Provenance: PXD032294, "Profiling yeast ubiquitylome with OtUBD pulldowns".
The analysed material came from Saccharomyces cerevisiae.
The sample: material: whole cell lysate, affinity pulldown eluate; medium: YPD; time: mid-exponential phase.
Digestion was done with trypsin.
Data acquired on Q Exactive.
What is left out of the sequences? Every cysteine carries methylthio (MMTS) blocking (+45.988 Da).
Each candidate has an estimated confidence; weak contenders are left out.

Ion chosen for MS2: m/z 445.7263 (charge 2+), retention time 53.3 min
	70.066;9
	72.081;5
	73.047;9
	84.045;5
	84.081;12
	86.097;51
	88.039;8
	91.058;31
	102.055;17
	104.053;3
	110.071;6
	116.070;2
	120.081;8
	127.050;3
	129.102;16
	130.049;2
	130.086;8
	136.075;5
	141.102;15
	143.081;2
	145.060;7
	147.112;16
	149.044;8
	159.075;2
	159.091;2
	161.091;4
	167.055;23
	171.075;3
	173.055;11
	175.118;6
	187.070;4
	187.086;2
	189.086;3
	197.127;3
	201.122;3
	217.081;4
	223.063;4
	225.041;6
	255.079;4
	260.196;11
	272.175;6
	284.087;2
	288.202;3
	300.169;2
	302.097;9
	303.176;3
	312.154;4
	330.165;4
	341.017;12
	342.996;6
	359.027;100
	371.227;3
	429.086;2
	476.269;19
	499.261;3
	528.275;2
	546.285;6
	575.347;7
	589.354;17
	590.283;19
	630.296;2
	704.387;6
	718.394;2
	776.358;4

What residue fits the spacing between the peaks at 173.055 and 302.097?
The peaks are 129.042 apart, matching glutamate (E) with residue mass 129.043.

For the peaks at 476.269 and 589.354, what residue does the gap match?
Between the peaks lies a gap of 113.085, matching leucine or isoleucine (L/I), for which the residue mass is 113.084.

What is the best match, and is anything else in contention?
* DGEISELK	very strong, 99%

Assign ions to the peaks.
147.112 y1 | 260.196 y2 | 476.269 y4 | 589.354 y5 | 718.394 y6 | 173.055 b2 | 302.097 b3 | 129.102 y1-H2O | 130.086 y1-NH3 | 371.227 y3-H2O | 284.087 b3-H2O | 88.039 a1 | 145.060 a2 | 312.154 internal-EIS-H2O | 330.165 internal-EIS | 84.045 imm E-H2O | 84.081 imm K-NH3 | 86.097 imm L/I | 102.055 imm E

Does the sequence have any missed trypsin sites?
Zero missed sites.

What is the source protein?
Deadenylation-dependent mRNA-decapping factor PAT1 (PAT1, P25644), residues 789 to 796.

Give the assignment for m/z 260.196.
The peak at m/z 260.196 is the ion y2, which here means the last 2 residues (LK), charge 1+.